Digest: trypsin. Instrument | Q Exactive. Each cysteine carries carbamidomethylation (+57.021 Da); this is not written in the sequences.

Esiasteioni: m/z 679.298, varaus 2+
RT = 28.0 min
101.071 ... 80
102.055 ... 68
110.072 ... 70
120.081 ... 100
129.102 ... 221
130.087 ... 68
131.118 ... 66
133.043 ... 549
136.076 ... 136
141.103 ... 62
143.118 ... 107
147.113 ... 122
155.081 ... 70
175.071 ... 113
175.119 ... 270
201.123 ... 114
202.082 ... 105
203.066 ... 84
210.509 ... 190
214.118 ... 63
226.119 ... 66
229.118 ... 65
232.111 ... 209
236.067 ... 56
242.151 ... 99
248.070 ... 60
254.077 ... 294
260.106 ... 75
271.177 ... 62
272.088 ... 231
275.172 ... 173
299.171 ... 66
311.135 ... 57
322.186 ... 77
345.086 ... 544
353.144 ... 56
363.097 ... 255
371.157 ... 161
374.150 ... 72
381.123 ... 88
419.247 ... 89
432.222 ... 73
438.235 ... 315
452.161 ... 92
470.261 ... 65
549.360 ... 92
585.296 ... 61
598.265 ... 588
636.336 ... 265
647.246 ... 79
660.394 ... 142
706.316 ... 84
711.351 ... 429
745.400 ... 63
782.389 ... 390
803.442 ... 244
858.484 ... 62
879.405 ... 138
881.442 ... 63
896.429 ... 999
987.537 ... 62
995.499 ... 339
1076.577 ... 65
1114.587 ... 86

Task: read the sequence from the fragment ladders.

The precursor ion (m/z 679.298, charge 2+) has a neutral mass of 1356.581 Da.

y series (read from the C-terminus; start 19.018, water plus a proton):
y1 147.113: +128.095 = K
y? 275.172: +128.059 = perhaps Q, or A + G (order unknown)
y? 438.235: +163.063 = Y
y? 598.265: +160.030 = C(+57.02)
y? 711.351: +113.086 = L/I
y? 782.389: +71.038 = A
y? 896.429: +114.040 = N
y? 995.499: +99.070 = V
Interval from the last y ion to the full peptide (MH+): 362.09 = unidentified residues

b series, N-terminal residue first, counted from a proton (1.007):
b2 203.066: +202.059 = perhaps A + M, or D + S (order unknown)
b3 363.097: +160.031 = C(+57.02)
b? 647.246: +284.149 = perhaps Q + R (order unknown)

That gives {202.059}CVNALCY{128.059}K; these steps do not settle the rest. Leu and Ile weigh the same, so both are written L.

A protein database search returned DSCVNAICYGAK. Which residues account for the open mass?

DS weighs 202.059, for the gap of 202.059.
GA weighs 128.059, for the gap of 128.059.
Peptide mass: 1356.580 Da (calculated).

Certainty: confident
Fragment annotation:
147.11 y1
275.17 y3
438.24 y4
598.27 y5
711.35 y6
782.39 y7
896.43 y8
995.50 y9
203.07 b2
363.10 b3
647.25 b6
129.10 y1-H2O
130.09 y1-NH3
201.12 y2-NH3
879.41 y8-NH3
345.09 b3-H2O
175.07 a2
214.12 int. VN
232.11 int. CV-CO
248.07 int. SC
260.11 int. CV
299.17 int. NAI
374.15 int. CVN
381.12 int. CYG
452.16 int. CYGA
133.04 imm. C(cam)
136.08 imm. Y